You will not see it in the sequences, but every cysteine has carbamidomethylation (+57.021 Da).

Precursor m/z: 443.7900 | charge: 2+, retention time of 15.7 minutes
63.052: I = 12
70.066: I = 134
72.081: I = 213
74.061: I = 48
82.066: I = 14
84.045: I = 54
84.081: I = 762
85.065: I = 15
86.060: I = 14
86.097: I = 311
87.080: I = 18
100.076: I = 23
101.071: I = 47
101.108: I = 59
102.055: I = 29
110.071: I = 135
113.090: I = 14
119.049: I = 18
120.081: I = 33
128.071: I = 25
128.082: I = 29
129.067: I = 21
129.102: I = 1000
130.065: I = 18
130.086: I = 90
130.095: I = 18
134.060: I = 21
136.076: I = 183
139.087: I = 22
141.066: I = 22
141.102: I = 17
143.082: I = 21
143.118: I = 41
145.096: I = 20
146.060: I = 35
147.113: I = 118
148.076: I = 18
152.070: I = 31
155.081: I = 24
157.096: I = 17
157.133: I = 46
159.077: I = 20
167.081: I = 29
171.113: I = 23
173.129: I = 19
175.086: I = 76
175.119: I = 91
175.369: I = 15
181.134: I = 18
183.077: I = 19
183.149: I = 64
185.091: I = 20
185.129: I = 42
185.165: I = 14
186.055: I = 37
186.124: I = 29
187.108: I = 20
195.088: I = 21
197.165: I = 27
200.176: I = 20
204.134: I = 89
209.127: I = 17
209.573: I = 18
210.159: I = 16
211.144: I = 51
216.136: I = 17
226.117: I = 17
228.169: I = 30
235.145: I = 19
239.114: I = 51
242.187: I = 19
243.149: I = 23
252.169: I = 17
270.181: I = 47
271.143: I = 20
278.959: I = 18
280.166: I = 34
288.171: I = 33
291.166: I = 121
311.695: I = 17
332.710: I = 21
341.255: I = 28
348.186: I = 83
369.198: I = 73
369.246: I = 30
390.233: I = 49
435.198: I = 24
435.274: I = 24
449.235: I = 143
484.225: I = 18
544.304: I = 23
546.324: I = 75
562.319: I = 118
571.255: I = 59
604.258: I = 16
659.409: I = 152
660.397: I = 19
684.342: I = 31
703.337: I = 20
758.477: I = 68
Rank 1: KVIGVVSGK
Assignment confidence: near certain, 99%
Formula: C40H75N11O11
Calculated mass: 885.5648 Da
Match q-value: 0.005
Order not shown by the fragments: G4-V5
Labelled peaks:
y1	147.113
y2	204.134
y3	291.166
y4	390.233
y6	546.324
y7	659.409
y8	758.477
b2	228.169
b3	341.255
y1-H2O	129.102
y1-NH3	130.086
y2-H2O	186.124
y2-NH3	187.108
b2-H2O	210.159
b2-NH3	211.144
a1	101.108
a2	200.176
precursor-NH3++	435.274
int. VIG	270.181
int. VIGV	369.246
imm V	72.081
imm K-NH3	84.081
imm L/I	86.097

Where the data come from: The study covers Anaerostipes caccae and Pseudoramibacter alactolyticus. Sample details: material: cells; time: mid-exponential phase. The proteins had been digested by trypsin. The measurements used Q Exactive as the mass spectrometer and HCD for fragmentation.